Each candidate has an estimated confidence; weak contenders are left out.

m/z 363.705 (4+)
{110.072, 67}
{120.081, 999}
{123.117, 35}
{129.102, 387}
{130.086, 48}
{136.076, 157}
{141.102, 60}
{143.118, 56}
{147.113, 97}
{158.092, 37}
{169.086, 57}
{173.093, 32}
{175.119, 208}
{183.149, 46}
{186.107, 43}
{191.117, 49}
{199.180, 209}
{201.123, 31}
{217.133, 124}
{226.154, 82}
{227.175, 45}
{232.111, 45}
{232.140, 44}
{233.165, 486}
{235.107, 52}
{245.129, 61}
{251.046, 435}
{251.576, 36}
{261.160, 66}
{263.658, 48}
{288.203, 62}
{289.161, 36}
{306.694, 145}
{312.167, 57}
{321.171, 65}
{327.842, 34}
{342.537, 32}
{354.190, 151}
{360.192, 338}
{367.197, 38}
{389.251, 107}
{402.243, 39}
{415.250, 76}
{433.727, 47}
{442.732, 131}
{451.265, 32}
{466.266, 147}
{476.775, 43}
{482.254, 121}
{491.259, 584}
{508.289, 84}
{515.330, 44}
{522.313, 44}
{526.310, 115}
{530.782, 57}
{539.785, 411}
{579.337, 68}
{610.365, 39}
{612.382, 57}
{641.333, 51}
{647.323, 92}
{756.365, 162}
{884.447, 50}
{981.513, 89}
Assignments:
ion	m/z
y1	175.119
y2	288.203
y3	389.251
y4	526.310
y4^2	263.658
y5	641.333
y5^2	321.171
y6	756.365
y7^2	442.732
y8	981.513
y8^2	491.259
y8^3	327.842
y9^2	539.785
y9^3	360.192
b2	227.175
y1-17	158.092
y5-18^2	312.167
y7-18^2	433.727
y8-18^2	482.254
y9-18^2	530.782
a2	199.180
int. FP-28	217.133
int. PK	226.154
int. LF-28	233.165
int. FP	245.129
int. LF	261.160
immonium H	110.072
immonium F	120.081
Match: LLFPPKDDHTLR (confidence 0.99)
Modified residues: none
Calculated mass: 1450.7932 Da
Matched intensity: 62%
Source protein: DNA topoisomerase 2-alpha (Top2a, Q01320)

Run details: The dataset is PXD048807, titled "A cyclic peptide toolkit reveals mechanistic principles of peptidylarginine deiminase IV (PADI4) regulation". Source species: Mus musculus. The sample: strain: E14 mouse embryonic stem cells; material: cell lysate; genotype: stable expression of human PADI4; extract: cyclic peptide pull-down. For digestion, trypsin was used. Peptides were fragmented with HCD and the spectra were recorded on Q Exactive.